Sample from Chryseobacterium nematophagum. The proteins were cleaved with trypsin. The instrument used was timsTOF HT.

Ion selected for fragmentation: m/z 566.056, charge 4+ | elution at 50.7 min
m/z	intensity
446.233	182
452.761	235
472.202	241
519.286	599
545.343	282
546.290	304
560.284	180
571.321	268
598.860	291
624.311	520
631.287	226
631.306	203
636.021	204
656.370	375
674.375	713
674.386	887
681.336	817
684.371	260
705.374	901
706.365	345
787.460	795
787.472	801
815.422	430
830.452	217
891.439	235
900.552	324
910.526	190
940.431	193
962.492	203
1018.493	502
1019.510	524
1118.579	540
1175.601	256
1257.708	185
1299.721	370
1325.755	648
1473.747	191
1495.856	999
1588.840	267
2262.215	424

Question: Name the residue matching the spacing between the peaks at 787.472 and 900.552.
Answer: Between the peaks lies a gap of 113.080, matching leucine or isoleucine (L/I), for which the residue mass is 113.084.

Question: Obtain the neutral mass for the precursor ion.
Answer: In daltons, 2260.195, from (m/z − 1.00728) × 4.

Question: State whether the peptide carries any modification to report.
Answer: No, none.

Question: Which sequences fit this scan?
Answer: GEGIHHLAFGVENILEEIKR
Match confidence: 99%

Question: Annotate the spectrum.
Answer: 545.343 -> y4 | 624.311 -> b12^2 | 631.287 -> b6 | 656.370 -> y5-H2O | 674.386 -> y5 | 681.336 -> b13^2 | 787.472 -> y6 | 815.422 -> b8 | 900.552 -> y7 | 962.492 -> b9 | 1019.510 -> b10 | 1118.579 -> b11 | 1299.721 -> y11

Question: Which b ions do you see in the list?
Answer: b6, b8, b9, b10, b11, b12 and b13.

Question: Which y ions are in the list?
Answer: y4, y5, y6, y7 and y11.